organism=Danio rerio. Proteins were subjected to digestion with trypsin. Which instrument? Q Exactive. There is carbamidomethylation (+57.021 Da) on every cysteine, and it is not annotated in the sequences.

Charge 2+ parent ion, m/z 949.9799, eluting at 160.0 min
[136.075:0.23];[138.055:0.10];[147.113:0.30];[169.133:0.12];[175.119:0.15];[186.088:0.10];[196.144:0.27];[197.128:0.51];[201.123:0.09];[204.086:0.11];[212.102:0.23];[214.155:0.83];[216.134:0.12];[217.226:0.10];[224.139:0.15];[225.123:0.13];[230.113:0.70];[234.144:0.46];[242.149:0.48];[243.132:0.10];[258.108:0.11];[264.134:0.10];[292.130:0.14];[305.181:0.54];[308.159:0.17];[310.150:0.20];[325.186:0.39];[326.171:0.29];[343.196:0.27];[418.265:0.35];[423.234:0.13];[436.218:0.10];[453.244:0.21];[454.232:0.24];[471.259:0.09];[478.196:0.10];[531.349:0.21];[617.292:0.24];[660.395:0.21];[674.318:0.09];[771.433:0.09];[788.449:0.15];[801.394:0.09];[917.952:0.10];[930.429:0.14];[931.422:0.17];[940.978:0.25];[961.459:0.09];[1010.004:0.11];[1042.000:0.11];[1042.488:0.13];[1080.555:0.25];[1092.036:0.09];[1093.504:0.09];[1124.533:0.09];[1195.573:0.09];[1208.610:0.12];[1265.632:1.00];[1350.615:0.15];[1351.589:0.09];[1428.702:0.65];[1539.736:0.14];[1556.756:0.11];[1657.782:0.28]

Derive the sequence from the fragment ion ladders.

Neutral precursor mass: 1897.945 Da, from m/z 949.9799 at charge 2+.

y series, read from the C-terminus, starting from water plus a proton (19.018):
y1 147.113: +128.095 = K
y2 234.144: +87.031 = S
y3 305.181: +71.037 = A
y4 418.265: +113.084 = L/I
y5 531.349: +113.084 = L/I
y6 660.395: +129.046 = E
y7 788.449: +128.054 = Q
y9 1080.555: +292.106 = a gap, perhaps E + Y
y10 1208.610: +128.055 = Q
y11 1265.632: +57.022 = G
y12 1428.702: +163.070 = Y
y13 1556.756: +128.054 = Q
Intact peptide (MH+) less the final y ion: 342.20 = a gap, perhaps R + W

b ladder as read from the N-terminus, with a proton (1.007) as the base:
b2 242.149: +241.142 = a gap, perhaps L/I + Q
b3 343.196: +101.047 = T
b4 471.259: +128.063 = Q

Putting the steps together: [241.142 Da]TQYGQ[292.106 Da]QELLASK. This is not a full sequence. L stands for leucine or isoleucine, which have the same mass.

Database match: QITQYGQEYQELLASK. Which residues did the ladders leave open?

241.142 Da is QI, whose residues add up to 241.143.
292.106 Da is EY, whose residues add up to 292.106.
Its calculated mass is 1897.942 Da, and the precursor gives 1897.945.

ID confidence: almost certain, 99%
Labelled peaks: [(1265.632, "y11"), (214.155, "a2"), (230.113, "TQ internal"), (1428.702, "y12"), (305.181, "y3"), (242.149, "b2"), (234.144, "y2"), (325.186, "b3-H2O"), (418.265, "y4"), (147.113, "y1"), (326.171, "b3-NH3"), (343.196, "b3"), (940.978, "p-H2O²⁺"), (1080.555, "y9"), (454.232, "b4-NH3"), (617.292, "b5-NH3"), (136.075, "imm Y"), (212.102, "TQ-H2O internal"), (660.395, "y6"), (453.244, "b4-H2O"), (531.349, "y5"), (931.422, "b8-NH3"), (788.449, "y7"), (224.139, "b2-H2O"), (930.429, "b8-H2O"), (1539.736, "y13-NH3"), (292.130, "QY internal"), (225.123, "b2-NH3"), (1208.610, "y10"), (216.134, "y2-H2O"), (258.108, "QE internal"), (1556.756, "y13"), (243.132, "EL internal"), (264.134, "QY-CO internal"), (186.088, "GQ internal"), (801.394, "b7-H2O"), (674.318, "b6-NH3"), (471.259, "b4"), (1351.589, "b11-NH3")]